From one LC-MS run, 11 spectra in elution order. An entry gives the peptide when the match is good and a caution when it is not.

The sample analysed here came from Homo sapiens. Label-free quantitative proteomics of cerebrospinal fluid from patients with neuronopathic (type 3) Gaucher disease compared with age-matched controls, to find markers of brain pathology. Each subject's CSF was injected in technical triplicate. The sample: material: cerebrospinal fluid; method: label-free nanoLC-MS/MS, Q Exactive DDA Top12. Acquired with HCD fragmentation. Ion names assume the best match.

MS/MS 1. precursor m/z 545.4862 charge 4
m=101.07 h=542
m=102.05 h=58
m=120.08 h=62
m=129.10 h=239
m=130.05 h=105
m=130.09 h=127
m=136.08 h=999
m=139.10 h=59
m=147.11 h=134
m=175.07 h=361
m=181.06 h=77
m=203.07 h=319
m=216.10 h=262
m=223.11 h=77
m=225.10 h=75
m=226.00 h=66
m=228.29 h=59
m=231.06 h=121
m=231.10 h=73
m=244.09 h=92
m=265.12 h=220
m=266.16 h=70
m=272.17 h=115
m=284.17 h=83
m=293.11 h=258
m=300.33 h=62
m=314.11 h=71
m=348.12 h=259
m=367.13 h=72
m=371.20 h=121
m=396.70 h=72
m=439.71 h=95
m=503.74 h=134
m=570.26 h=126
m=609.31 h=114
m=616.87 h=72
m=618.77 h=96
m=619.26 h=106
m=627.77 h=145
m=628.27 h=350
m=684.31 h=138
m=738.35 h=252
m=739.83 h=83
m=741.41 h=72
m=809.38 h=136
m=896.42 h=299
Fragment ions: 147.11: y1 +K; 284.17: y2 +H; 371.20: y3 +S; 609.31: y5 +TH; 738.35: y6 +E; 809.38: y7 +A; 896.42: y8 +S; 570.26: y10++ +DQ; 627.77: y11++ +D; 684.31: y12++ +L; 203.07: b2 +DS; 129.10: y1-H2O; 130.09: y1-NH3; 266.16: y2-H2O; 439.71: y8-H2O++; 503.74: y9-H2O++; 618.77: y11-H2O++; 619.26: y11-NH3++; 739.83: y13-NH3++; 348.12: b3-H2O; 175.07: a2; 216.10: internal SQ; 225.10: internal HS; 231.06: internal DD; 231.10: internal ET; 244.09: internal DQ; 265.12: internal YE-CO; 293.11: internal YE; 101.07: imm(Q); 102.05: imm(E); 136.08: imm(Y)
Proposed peptides: {"DSYETSQLDDQSAETHSHK isolated at M+1": "fairly confident"}

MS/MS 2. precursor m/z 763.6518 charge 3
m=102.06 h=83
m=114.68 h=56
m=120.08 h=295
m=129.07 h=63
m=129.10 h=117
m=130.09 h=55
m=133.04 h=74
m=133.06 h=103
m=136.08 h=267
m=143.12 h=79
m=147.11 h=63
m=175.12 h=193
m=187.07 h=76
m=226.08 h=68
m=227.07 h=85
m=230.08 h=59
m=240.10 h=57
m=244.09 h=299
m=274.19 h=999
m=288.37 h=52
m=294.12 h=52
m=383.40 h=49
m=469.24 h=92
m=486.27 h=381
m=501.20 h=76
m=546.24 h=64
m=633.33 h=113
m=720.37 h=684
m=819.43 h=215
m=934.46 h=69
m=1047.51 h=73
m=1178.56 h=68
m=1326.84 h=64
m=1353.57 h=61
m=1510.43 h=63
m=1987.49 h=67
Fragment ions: 175.12: y1 +R; 274.19: y2 +V; 486.27: y4 +PD; 633.33: y5 +F; 720.37: y6 +S; 819.43: y7 +V; 934.46: y8 +D; 244.09: b2 +DQ; 501.20: b5 +AGE; 469.24: y4-NH3; 226.08: b2-H2O; 227.07: b2-NH3; 129.07: internal AG; 187.07: internal GE; 230.08: internal ND; 102.06: imm(E); 120.08: imm(F); 133.04: imm(C(cam)); 136.08: imm(Y)
Proposed peptides: {"DQAGEYEC[+57.0215]SAENDVSFPDVR isolated at M+1": "fairly confident"}

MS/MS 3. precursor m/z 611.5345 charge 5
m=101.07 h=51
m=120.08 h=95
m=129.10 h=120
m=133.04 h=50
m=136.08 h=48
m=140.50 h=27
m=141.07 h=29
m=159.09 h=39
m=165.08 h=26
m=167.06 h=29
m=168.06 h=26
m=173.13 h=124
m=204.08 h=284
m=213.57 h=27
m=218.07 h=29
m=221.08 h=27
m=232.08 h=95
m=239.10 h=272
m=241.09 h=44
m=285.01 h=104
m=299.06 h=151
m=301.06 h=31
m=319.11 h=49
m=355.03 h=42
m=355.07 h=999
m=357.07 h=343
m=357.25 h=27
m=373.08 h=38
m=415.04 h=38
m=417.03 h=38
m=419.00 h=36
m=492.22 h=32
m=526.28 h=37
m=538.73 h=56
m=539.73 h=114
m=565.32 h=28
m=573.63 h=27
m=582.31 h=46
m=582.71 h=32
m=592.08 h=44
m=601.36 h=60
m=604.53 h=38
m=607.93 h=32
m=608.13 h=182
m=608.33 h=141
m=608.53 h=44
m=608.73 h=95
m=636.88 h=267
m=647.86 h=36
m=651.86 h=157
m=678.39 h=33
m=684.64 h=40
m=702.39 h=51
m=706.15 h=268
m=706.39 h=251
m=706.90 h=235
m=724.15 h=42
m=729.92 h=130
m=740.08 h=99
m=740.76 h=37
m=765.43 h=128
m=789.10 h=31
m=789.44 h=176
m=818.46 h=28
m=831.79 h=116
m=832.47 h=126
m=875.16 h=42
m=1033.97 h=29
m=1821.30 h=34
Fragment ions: 601.36: y10++; 636.88: y11++ +A; 729.92: y12++ +W; 765.43: y13++ +A; 740.08: y19+++; 789.10: y20+++ +F; 831.79: y21+++ +K; 232.08: b2 +C[+57.0215]A; 319.11: b3 +S; 129.10: y1-H2O; 133.04: a1; 204.08: a2; 607.93: parent-NH3^5; 101.07: imm(Q); 120.08: imm(F); 159.09: imm(W); 608.13: parent-NH3^5 isotope; 608.33: parent-NH3^5 2nd isotope; 608.53: parent-NH3^5 3rd isotope
Proposed peptides: {"C[+57.0215]ASLQKFGERAFKAWAVARLSQRFPK isolated at M+1": "fairly confident"}

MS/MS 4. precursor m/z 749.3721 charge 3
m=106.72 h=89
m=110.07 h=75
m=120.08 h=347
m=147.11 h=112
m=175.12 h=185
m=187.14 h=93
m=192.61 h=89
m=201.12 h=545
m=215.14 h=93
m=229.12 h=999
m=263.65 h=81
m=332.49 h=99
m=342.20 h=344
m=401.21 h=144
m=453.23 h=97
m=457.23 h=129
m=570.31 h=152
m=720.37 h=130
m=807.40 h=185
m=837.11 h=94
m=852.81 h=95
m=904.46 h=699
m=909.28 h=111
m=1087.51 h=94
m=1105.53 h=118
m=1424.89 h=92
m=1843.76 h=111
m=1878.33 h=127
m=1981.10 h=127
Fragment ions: 175.12: y1 +R; 401.21: y3 +PE; 720.37: y6 +FAT; 807.40: y7 +S; 904.46: y8 +P; 1105.53: y10 +NS; 229.12: b2 +VE; 457.23: b4 +VE; 570.31: b5 +I; 1087.51: y10-H2O; 201.12: a2; 342.20: internal VEI; 120.08: imm(F)
Proposed peptides: {"VEVEILDLNDNSPSFATPER isolated at M+1": "fairly confident"}

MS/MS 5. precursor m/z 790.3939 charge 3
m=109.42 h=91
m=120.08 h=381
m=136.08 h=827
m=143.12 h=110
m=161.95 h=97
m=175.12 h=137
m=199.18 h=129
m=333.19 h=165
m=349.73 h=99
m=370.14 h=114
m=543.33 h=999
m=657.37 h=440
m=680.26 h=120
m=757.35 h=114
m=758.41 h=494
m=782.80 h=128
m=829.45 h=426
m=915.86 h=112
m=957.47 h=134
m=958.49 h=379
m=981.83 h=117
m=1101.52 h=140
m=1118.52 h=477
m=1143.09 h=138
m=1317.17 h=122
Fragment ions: 175.12: y1 +R; 333.19: y3 +GT; 543.33: y5 +PI; 657.37: y6 +N; 758.41: y7 +T; 829.45: y8 +A; 958.49: y9 +E; 1118.52: y10 +C[+57.0215]; 1101.52: y10-NH3; 957.47: b10-NH3; 136.08: imm(Y)
Proposed peptides: {"GPINYSLAGTYIC[+57.0215]EATNPIGTR isolated at M+1": "fairly confident"}

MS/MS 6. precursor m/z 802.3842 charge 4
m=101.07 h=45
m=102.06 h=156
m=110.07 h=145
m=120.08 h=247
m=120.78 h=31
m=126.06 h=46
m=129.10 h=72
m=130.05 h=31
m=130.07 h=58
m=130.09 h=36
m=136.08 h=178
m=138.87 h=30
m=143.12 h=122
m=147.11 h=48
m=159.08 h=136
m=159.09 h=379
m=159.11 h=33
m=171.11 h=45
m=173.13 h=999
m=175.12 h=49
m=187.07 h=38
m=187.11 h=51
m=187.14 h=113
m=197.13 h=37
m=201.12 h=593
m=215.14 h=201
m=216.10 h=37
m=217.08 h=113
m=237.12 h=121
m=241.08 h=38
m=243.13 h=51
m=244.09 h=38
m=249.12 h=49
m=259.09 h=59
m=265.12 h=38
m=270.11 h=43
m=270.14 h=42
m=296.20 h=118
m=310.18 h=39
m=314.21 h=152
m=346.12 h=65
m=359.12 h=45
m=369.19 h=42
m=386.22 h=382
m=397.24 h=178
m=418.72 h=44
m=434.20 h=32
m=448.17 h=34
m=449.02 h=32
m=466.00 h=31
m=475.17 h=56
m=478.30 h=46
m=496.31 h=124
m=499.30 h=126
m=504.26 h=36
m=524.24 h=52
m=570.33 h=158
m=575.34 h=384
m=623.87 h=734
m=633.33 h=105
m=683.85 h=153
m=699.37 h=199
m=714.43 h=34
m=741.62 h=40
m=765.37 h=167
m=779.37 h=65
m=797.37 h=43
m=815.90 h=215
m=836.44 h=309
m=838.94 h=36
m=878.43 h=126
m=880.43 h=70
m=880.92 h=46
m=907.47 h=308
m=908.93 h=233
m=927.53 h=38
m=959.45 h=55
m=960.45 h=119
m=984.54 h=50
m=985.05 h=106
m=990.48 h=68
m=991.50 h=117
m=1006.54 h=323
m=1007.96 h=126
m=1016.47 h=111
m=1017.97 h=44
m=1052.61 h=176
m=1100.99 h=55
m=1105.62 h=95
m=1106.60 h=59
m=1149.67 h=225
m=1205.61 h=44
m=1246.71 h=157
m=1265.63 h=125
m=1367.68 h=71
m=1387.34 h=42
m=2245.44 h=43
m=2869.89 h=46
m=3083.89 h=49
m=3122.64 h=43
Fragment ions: 175.12: y1 +R; 386.22: y3 +PN; 499.30: y4 +L; 570.33: y5 +A; 699.37: y6 +E; 836.44: y7 +H; 418.72: y7++; 907.47: y8 +A; 1006.54: y9 +V; 1105.62: y10 +V; 1265.63: y11 +C[+57.0215]; 633.33: y11++; 683.85: y12++ +T; 765.37: y13++ +Y; 815.90: y14++ +T; 880.43: y15++ +E; 908.93: y16++ +G; 959.45: y17++ +T; 1016.47: y18++ +N; 201.12: b2 +SI; 314.21: b3 +L; 369.19: y3-NH3; 1007.96: y18-NH3++; 1100.99: y19-NH3++; 296.20: b3-H2O; 397.24: b4-H2O; 496.31: b5-H2O; 173.13: a2; 143.12: internal VA-CO; 159.08: internal TG; 159.11: internal VS-CO; 171.11: internal VA; 187.07: internal GE; 187.11: internal VS; 187.14: internal LT-CO; 197.13: internal LT-H2O; 215.14: internal LT; 216.10: internal NT; 217.08: internal SE; 237.12: internal TY-CO; 241.08: internal EE-H2O; 259.09: internal EE; 265.12: internal TY; 346.12: internal SEE; 475.17: internal SEEE; 102.06: imm(E); 110.07: imm(H); 136.08: imm(Y); 159.09: imm(W)
Proposed peptides: {"SILTVSEEEWNTGETYTC[+57.0215]VVAHEALPNR isolated at M+1": "fairly confident"}

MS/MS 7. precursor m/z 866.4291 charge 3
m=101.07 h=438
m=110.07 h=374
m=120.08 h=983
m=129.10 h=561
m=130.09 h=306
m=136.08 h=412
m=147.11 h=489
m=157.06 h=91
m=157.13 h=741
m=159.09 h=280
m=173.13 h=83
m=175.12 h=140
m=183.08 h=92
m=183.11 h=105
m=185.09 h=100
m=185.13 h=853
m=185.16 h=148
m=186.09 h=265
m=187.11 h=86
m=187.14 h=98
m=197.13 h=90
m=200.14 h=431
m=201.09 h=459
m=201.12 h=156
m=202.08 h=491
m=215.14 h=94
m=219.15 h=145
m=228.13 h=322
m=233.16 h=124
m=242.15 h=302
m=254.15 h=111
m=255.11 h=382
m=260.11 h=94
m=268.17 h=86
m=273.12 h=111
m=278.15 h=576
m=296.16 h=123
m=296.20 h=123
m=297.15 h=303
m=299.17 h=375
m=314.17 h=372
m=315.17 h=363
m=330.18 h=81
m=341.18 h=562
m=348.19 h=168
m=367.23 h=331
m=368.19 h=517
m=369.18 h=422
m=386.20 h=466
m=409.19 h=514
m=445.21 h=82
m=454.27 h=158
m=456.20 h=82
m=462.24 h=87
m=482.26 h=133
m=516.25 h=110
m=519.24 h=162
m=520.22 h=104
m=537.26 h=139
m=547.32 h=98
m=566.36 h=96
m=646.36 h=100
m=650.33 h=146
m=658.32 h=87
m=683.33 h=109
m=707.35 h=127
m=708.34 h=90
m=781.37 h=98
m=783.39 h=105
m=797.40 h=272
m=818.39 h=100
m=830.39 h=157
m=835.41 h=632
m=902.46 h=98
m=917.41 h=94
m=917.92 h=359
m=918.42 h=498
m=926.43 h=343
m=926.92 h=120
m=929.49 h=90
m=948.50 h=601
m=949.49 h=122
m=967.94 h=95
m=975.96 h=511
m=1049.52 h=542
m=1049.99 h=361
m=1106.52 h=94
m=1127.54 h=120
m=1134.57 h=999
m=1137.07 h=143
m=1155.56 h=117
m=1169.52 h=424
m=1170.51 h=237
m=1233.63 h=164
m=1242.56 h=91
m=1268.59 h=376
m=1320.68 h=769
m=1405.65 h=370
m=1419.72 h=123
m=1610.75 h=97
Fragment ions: 147.11: y1 +K; 278.15: y2 +M; 409.19: y3 +M; 537.26: y4 +Q; 650.33: y5 +L; 797.40: y6 +F; 926.43: y7 +E; 1169.52: y9 +NE; 1268.59: y10 +V; 1405.65: y11 +H; 975.96: y16++; 1049.52: y17++ +F; 185.13: b2 +IA; 299.17: b3 +N; 386.20: b4 +S; 646.36: b6 +LF; 129.10: y1-H2O; 130.09: y1-NH3; 520.22: y4-NH3; 519.24: y8-H2O++; 917.41: y15-H2O++; 917.92: y15-NH3++; 368.19: b4-H2O; 369.18: b4-NH3; 482.26: b5-NH3; 157.13: a2; 173.13: internal SL-CO; 183.11: internal SL-H2O; 186.09: internal AN; 200.14: internal VQ-CO; 201.12: internal SL; 202.08: internal NS; 228.13: internal VQ; 242.15: internal LQ; 255.11: internal ANS-H2O; 260.11: internal QM; 273.12: internal ANS; 297.15: internal NSL-H2O; 315.17: internal NSL; 330.18: internal SLF-H2O; 348.19: internal SLF; 456.20: internal NGFH; 462.24: internal NSLF; 101.07: imm(Q); 110.07: imm(H); 120.08: imm(F); 918.42: y15-NH3++ isotope
Proposed peptides: {"IANSLFVQNGFHVNEEFLQMMK isolated at M+1": "fairly confident", "IANSLFVQN[+0.9840]GFHVNEEFLQMMK": "doubtful"}

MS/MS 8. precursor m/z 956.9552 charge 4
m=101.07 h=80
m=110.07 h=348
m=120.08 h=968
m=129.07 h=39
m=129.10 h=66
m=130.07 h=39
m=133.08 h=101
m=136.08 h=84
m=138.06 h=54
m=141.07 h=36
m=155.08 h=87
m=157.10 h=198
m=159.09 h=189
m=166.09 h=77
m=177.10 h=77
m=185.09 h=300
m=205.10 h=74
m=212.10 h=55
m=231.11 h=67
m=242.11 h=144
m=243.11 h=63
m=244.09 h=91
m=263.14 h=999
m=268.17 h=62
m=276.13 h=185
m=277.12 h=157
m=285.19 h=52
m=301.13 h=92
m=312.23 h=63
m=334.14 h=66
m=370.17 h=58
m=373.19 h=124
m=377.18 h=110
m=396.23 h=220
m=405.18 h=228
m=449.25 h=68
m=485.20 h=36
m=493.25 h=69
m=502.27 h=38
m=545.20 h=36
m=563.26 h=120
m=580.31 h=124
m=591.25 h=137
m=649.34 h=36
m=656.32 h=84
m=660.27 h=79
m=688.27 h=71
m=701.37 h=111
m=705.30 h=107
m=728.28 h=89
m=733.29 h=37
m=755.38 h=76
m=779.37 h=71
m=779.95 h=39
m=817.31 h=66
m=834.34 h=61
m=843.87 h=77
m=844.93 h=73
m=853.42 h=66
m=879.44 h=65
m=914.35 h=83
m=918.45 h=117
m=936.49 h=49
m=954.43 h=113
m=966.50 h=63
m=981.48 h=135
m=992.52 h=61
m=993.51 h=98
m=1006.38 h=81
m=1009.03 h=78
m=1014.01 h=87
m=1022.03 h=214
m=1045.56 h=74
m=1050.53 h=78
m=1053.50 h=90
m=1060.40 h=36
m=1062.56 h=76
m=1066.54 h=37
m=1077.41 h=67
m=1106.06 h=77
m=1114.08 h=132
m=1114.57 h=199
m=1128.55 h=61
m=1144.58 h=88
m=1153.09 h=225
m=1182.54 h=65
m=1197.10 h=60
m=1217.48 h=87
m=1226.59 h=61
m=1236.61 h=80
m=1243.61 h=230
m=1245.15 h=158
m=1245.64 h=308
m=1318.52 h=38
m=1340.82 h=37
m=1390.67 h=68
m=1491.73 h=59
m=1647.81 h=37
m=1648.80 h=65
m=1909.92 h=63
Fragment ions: 166.09: y1 +F; 263.14: y2 +P; 755.38: y6; 918.45: y7 +Y; 1243.61: y10 +PLD; 1390.67: y11 +F; 1491.73: y12 +T; 1153.09: y20++; 1245.15: y22++ +PS; 129.07: b2 +AG; 276.13: b3 +F; 405.18: b4 +E; 591.25: b5 +W; 705.30: b6 +N; 834.34: b7 +E; 1006.38: b9 +DG; 1077.41: b10 +A; 373.19: y3-H2O; 1128.55: y9-H2O; 1226.59: y10-NH3; 1144.58: y20-NH3++; 1236.61: y22-NH3++; 688.27: b6-NH3; 817.31: b7-NH3; 1060.40: b10-NH3; 1217.48: b12-H2O; 1318.52: b13-H2O; 101.07: a2; 377.18: a4; 563.26: a5; 155.08: internal PG; 157.10: internal PS-CO; 177.10: internal GF-CO; 185.09: internal PS; 205.10: internal GF; 242.11: internal SPG; 243.11: internal NQ; 244.09: internal NE; 268.17: internal PGL; 277.12: internal FE; 301.13: internal WN; 334.14: internal GFE; 396.23: internal PGLQ; 493.25: internal HLNQ; 545.20: internal WNED; 580.31: internal PSPGLQ; 110.07: imm(H); 120.08: imm(F); 136.08: imm(Y); 159.09: imm(W)
Proposed peptides: {"AGFEWNEDGAGTTPSPGLQPAHLTFPLDYHLNQPF": "confident"}

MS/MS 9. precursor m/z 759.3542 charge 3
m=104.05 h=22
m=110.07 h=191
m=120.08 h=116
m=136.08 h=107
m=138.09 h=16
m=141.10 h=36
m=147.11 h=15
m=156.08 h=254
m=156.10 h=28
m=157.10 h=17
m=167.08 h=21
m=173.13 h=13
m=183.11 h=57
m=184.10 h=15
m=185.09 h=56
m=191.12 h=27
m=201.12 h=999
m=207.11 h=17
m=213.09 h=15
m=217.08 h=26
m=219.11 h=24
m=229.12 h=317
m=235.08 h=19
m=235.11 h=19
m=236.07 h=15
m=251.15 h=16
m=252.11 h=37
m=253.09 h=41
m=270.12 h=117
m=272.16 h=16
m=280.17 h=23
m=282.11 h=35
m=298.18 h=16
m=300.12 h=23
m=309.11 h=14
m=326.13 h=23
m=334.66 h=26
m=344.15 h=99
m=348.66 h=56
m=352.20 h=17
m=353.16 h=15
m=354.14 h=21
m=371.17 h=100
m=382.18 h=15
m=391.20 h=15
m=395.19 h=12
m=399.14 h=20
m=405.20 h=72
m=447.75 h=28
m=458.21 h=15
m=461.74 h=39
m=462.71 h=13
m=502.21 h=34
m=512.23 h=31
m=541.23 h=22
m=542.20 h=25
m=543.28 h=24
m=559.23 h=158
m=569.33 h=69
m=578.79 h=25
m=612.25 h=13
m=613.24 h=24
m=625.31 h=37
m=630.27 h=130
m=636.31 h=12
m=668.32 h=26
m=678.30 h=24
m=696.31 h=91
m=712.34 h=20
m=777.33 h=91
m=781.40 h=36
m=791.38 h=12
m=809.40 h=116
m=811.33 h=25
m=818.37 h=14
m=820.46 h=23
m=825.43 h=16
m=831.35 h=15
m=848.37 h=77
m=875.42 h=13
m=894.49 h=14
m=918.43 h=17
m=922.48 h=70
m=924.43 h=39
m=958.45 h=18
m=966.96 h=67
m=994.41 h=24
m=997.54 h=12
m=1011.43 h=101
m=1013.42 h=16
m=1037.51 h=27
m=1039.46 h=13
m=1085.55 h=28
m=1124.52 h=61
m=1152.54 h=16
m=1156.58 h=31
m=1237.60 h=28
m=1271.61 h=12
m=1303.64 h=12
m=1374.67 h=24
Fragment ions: 156.08: y1 +H; 270.12: y2 +N; 371.17: y3 +T; 502.21: y4 +M; 559.23: y5 +G; 630.27: y6 +A; 777.33: y7 +F; 848.37: y8 +A; 1011.43: y9 +Y; 1124.52: y10 +I; 1237.60: y11 +L; 1374.67: y12 +H; 818.37: y14++ +C[+57.0215]T; 918.43: y16++ +SL; 966.96: y17++ +P; 229.12: b2 +DL; 344.15: b3 +D; 1039.46: b9; 1152.54: b10 +L; 252.11: y2-H2O; 253.09: y2-NH3; 353.16: y3-H2O; 542.20: y5-NH3; 612.25: y6-H2O; 613.24: y6-NH3; 831.35: y8-NH3; 994.41: y9-NH3; 958.45: y17-NH3++; 326.13: b3-H2O; 201.12: a2; 157.10: internal PS-CO; 167.08: internal PS-H2O; 185.09: internal PS; 191.12: internal AF-CO; 207.11: internal YA-CO; 213.09: internal DP; 219.11: internal AF; 235.11: internal YA; 251.15: internal HL; 280.17: internal PSL-H2O; 282.11: internal DPS-H2O; 298.18: internal PSL; 300.12: internal DPS; 352.20: internal THL; 382.18: internal YAF; 399.14: internal C[+57.0215]TH; 512.23: internal LC[+57.0215]TH; 696.31: internal PSLC[+57.0215]TH; 104.05: imm(M); 110.07: imm(H); 120.08: imm(F); 136.08: imm(Y)
Proposed peptides: {"DLDPSLC[+57.0215]THLIYAFAGMTNH": "confident"}

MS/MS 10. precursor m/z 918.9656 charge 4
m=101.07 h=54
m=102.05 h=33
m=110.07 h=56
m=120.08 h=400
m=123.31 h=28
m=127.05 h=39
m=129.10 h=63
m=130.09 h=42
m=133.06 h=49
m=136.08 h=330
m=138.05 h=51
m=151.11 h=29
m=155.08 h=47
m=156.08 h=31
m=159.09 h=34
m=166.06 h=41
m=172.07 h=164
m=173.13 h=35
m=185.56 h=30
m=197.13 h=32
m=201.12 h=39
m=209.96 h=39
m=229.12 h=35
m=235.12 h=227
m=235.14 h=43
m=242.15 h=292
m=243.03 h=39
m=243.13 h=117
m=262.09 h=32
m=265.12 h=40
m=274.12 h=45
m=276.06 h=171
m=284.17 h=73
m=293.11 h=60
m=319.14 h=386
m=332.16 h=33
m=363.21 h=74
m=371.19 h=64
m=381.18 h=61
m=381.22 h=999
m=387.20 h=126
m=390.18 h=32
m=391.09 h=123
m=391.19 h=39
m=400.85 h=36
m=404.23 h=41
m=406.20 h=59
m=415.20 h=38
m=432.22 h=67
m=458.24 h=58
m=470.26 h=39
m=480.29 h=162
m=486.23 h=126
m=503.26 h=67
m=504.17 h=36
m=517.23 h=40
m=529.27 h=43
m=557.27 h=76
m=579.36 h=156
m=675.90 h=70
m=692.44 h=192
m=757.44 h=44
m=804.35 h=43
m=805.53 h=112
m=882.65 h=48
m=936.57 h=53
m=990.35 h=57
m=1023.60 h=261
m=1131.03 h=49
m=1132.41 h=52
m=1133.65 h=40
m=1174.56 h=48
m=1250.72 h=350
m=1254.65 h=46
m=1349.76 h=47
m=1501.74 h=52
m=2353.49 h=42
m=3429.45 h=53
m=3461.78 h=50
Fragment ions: 284.17: y2 +HK; 381.22: y3 +P; 480.29: y4 +V; 579.36: y5 +V; 692.44: y6 +I; 805.53: y7 +L; 936.57: y8 +M; 1023.60: y9 +S; 1250.72: y12 +GGI; 172.07: b2 +GN; 319.14: b3 +F; 432.22: b4 +L; 503.26: b5 +A; 804.35: b8 +AN[+0.9840]D; 129.10: y1-H2O; 130.09: y1-NH3; 363.21: y3-H2O; 415.20: b4-NH3; 486.23: b5-NH3; 557.27: b6-NH3; 404.23: a4; 173.13: internal IS-CO; 197.13: internal VP; 201.12: internal IS; 229.12: internal LD; 235.12: internal PH; 242.15: internal LQ; 243.13: internal EL; 265.12: internal EY-CO; 276.06: internal DC[+57.0215]; 293.11: internal EY; 332.16: internal ISM; 371.19: internal QEL; 391.09: internal DC[+57.0215]D; 406.20: internal LEY; 470.26: internal DILQ; 504.17: internal LDC[+57.0215]D; 101.07: imm(Q); 102.05: imm(E); 110.07: imm(H); 120.08: imm(F); 136.08: imm(Y)
Proposed peptides: {"GNFLAAN[+0.9840]DQELDC[+57.0215]DILQLEYVGGISMLIVVPHK": "tentative", "GNFLAANDQELDC[+57.0215]DILQLEYVGGISMLIVVPHK isolated at M+1": "doubtful"}
The 1 Da shift has two readings: isotope or deamidation.

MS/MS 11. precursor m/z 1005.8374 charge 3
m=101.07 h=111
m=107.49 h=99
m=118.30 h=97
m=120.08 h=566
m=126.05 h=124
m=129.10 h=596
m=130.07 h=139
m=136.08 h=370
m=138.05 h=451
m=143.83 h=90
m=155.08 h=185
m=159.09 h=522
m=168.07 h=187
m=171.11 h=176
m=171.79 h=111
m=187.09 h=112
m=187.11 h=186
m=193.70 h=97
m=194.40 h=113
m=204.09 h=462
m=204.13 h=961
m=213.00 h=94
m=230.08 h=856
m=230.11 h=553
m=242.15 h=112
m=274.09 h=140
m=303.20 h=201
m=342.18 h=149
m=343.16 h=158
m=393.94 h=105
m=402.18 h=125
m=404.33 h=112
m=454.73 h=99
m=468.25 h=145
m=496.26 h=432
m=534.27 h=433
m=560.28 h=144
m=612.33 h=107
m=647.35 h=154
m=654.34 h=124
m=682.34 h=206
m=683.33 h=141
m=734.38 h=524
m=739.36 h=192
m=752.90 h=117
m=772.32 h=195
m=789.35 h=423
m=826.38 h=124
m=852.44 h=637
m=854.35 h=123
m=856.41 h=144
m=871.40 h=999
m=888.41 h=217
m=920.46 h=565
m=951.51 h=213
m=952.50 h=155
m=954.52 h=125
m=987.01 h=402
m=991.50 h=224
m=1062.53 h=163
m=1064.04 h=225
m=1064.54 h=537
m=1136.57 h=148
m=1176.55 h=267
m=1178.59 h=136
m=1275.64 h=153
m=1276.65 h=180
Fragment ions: 204.13: y2 +GK; 303.20: y3 +V; 534.27: y5 +C[+57.0215]A; 647.35: y6 +L; 734.38: y7 +S; 920.46: y8 +W; 991.50: y9 +A; 496.26: y9++; 1062.53: y10 +A; 1275.64: y12 +VN; 987.01: y18++; 1064.04: y20++ +PG; 230.08: b2 +DN; 343.16: b3 +L; 789.35: b7; 888.41: b8 +V; 129.10: y1-H2O; 187.11: y2-NH3; 1178.59: y22-NH3++; 772.32: b7-NH3; 871.40: b8-NH3; 155.08: internal PG; 171.11: internal GL; 242.15: internal LQ; 101.07: imm(Q); 120.08: imm(F); 159.09: imm(W); 1064.54: y20++ isotope; 1276.65: y12 isotope
Proposed peptides: {"DNLQGNFVPGPPFWGLVNAAWSLC[+57.0215]AVGK isolated at M+1": "fairly confident"}